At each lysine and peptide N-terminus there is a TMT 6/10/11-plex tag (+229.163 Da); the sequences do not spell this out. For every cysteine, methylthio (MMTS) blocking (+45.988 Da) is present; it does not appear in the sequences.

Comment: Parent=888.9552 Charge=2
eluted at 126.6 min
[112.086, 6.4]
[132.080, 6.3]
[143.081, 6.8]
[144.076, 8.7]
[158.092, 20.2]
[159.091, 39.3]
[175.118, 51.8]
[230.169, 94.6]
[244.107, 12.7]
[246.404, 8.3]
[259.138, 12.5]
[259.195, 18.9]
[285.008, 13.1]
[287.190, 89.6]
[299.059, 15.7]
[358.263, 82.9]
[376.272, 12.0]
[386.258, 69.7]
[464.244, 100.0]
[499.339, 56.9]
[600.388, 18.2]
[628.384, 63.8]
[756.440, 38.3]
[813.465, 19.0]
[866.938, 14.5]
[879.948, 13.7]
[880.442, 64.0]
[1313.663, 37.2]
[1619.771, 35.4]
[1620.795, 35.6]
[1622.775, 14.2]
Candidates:
1) GVLEQGWQADSTTR (very high)
Chemical formula: C73[13C]4H122N21[15N]O26; Bonds covered: 8 of 13; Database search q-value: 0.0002; Residues the ladder does not order: W7-D10, S11-T13
Annotated peaks: 112.086 is imm R-NH3, 158.092 is y1-NH3, 159.091 is imm W, 175.118 is y1, 230.169 is cleaved tag, 244.107 is int(GW), 259.138 is y2-NH3, 259.195 is a1, 287.190 is b1, 358.263 is a2, 386.258 is b2, 464.244 is y4, 499.339 is b3, 600.388 is a4, 628.384 is b4, 756.440 is b5, 813.465 is b6, 879.948 is p-H2O++, 880.442 is p-NH3++, 1313.663 is b10

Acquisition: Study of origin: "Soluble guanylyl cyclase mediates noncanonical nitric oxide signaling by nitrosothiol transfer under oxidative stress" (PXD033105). The study's record names Mus musculus and Rattus norvegicus. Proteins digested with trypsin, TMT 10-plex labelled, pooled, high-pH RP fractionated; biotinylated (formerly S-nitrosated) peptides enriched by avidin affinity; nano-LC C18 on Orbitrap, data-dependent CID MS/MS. enzyme=trypsin. Instrument: Q Exactive HF.